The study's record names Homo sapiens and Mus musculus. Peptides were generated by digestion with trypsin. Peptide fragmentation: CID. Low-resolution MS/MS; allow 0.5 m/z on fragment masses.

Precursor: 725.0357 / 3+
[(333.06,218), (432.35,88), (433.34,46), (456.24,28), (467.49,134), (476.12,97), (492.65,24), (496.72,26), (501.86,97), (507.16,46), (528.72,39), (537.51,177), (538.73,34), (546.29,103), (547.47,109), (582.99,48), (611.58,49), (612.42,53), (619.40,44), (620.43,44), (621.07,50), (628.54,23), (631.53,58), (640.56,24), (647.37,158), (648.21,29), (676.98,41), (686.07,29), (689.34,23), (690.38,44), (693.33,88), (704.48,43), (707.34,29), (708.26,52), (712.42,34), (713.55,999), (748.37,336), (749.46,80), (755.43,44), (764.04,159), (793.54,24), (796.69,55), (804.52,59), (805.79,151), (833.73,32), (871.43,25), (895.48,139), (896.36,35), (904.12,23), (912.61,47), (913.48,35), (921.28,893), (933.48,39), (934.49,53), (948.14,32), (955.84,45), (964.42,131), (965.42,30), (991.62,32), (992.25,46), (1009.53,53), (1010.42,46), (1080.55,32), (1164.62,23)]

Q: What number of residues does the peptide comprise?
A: Its length is 17 residues.

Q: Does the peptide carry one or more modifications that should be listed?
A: Yes. To be listed: a TMT 6/10/11-plex tag on the N-terminus and carbamidomethylation on C7.

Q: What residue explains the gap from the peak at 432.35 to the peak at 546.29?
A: Subtraction gives 113.94, which matches the residue mass of asparagine (N) (114.04).

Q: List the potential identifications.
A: (+229.16)-LIYANEC(+57.02)ANFTTNVSAR
Est. probability: 99%

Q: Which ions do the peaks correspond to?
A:
y3: 333.06
y4: 432.35
b6++: 467.49
y5: 546.29
b7++: 547.47
b3: 619.40
y6: 647.37
y6 iso1: 648.21
b4: 690.38
b10++: 713.55
y7: 748.37
y7 iso1: 749.46
b11++: 764.04
b5: 804.52
b13++: 871.43
y8: 895.48
y8 iso1: 896.36
b14++: 921.28
b6: 933.48
b15++: 964.42
y9: 1009.53
y10: 1080.55
b8: 1164.62